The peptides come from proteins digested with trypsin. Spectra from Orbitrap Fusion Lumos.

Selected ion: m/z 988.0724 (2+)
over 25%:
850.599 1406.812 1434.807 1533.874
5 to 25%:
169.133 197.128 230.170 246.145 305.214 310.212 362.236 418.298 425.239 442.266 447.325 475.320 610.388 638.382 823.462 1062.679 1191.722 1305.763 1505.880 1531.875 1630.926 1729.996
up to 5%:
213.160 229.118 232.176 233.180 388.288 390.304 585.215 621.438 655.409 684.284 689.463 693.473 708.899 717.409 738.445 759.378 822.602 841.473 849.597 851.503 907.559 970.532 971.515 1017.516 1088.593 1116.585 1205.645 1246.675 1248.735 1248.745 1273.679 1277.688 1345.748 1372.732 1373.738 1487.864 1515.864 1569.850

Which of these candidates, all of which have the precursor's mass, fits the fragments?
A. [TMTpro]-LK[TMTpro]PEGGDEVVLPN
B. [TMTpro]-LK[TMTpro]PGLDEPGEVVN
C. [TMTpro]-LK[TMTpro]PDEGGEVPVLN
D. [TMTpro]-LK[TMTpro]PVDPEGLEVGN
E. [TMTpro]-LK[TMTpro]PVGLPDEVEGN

C, namely [TMTpro]-LK[TMTpro]PDEGGEVPVLN. Match counts for b and y ions: 6 for A, 2 for B, 12 for C, 2 for D and 2 for E.

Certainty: near certain, 99%
Peak identities: 169.133 (internal VP-CO), 197.128 (internal VP), 213.160 (internal VL), 229.118 (y2-NH3), 246.145 (y2), 305.214 (cleaved tag), 310.212 (internal PVL), 390.304 (a1), 418.298 (b1), 425.239 (y4-NH3), 442.266 (y4), 585.215 (internal PDEGGE), 708.899 (b8-H2O 2+), 822.602 (a2), 850.599 (b2), 1062.679 (b4), 1191.722 (b5), 1248.745 (b6), 1305.763 (b7), 1406.812 (a8), 1434.807 (b8), 1505.880 (a9), 1515.864 (b9-H2O), 1533.874 (b9), 1630.926 (b10), 1729.996 (b11)